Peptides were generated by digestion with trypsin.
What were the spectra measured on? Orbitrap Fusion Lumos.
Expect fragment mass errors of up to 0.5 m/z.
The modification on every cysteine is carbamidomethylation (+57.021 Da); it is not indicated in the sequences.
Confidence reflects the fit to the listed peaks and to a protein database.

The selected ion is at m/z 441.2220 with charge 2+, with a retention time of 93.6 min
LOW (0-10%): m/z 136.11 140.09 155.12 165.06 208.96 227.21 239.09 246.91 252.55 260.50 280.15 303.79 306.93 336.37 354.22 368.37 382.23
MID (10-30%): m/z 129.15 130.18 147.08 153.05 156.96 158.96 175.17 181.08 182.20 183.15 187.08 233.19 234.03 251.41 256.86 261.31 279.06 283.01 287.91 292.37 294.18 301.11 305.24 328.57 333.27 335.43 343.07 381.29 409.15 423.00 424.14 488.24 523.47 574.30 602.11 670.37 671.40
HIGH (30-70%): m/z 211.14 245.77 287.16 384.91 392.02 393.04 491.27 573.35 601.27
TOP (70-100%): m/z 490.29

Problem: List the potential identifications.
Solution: LPT(ph)PFAR [0.99]

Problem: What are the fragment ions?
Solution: 175.17 -> y1+, 490.29 -> y4+, 245.77 -> y4++, 384.91 -> y6++, 211.14 -> b2+, 573.35 -> y5-H3PO4+, 287.16 -> y5-H3PO4++, 670.37 -> y6-H3PO4+, 294.18 -> b3-H3PO4+, 183.15 -> a2+, 491.27 -> y4+ M+1, 574.30 -> y5-H3PO4+ M+1

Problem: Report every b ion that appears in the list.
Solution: b2.

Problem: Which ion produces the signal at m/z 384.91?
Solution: Peak at m/z 384.91, assigned y6++: the last 6 residues (PTPFAR), charge 2+.

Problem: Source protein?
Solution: GTP-binding protein RHO4 (RHO4, Q00246), residues 45 to 51.

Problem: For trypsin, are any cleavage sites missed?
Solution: Zero.